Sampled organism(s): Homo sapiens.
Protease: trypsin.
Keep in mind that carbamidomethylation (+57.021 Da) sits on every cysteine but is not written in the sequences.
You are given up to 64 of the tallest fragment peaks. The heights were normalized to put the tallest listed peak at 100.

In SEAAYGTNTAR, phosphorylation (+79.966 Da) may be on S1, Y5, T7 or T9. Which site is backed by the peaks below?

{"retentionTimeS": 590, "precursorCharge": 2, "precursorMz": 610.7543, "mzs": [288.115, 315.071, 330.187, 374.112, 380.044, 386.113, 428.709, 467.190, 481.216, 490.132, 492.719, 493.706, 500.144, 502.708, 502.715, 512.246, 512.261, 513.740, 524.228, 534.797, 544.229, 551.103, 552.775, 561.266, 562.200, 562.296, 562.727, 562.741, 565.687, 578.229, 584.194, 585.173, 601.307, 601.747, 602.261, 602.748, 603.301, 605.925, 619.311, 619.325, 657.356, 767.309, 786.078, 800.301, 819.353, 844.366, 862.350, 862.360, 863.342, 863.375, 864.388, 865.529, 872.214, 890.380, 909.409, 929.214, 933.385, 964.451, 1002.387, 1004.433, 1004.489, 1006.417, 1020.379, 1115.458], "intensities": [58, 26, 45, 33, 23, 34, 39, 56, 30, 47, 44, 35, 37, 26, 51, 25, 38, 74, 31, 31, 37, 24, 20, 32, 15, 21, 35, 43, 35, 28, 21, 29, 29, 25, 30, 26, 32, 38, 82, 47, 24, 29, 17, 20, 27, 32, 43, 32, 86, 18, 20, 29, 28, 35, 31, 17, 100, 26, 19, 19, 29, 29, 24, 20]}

The observation of y5 at 562.296 and y6 at 619.311 is consistent with Y5 and inconsistent with T7. The evidence from b3 at 288.115, y8++ at 467.190 and y8 at 933.385 fits Y5 and not S1. y5 at 562.296 and y6 at 619.311: consistent with Y5, not with T9. The site is Y5, that is, SEAAY(+79.97)GTNTAR.

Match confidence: confident
Fragment matches: 562.30 y5 | 619.31 y6 | 862.35 y7 | 933.39 y8 | 467.19 y8++ | 1004.43 y9 | 502.72 y9++ | 288.12 b3 | 601.31 y6-H2O | 493.71 y9-H2O++ | 1115.46 y10-H2O | 601.75 precursor-H2O++ | 386.11 internal AAY(+79.97)